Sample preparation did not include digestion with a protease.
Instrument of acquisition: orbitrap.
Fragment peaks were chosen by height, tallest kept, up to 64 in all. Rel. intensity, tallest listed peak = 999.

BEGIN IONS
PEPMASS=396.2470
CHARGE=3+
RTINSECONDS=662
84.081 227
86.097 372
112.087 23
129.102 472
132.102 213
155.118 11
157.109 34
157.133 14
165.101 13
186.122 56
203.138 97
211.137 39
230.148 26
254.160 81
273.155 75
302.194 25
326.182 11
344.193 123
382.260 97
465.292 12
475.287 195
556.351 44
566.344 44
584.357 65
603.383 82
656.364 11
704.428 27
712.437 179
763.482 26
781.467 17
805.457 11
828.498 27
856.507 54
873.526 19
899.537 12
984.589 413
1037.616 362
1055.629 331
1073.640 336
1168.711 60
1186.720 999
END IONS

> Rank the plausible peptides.
1. RPKTTKSGKAL, confident, 99%

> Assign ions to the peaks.
84.081 = Imm-K-17 | 86.097 = Imm-L/I | 112.087 = Imm-R-17 | 132.102 = y1 | 186.122 = internal GK | 203.138 = y2 | 230.148 = internal KT | 254.160 = b2 | 273.155 = internal KSG | 302.194 = y6^2 | 344.193 = internal SGKA | 465.292 = b4-18 | 475.287 = y5 | 566.344 = b5-18 | 603.383 = y6 | 704.428 = y7 | 781.467 = b7-18 | 984.589 = b9 | 1037.616 = b10-18 | 1055.629 = b10 | 1186.720 = p

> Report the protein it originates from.
Melanoma-associated antigen D4 (MAGED4, Q96JG8), residues 285 to 295.

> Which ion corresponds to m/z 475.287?
The peak at m/z 475.287 is the ion y5, which here means the last 5 residues (SGKAL), charge 1+.

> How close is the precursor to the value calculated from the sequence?
The computed m/z is 396.2471; the error is therefore -0.2 ppm.

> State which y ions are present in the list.
y1, y2, y5, y6 and y7.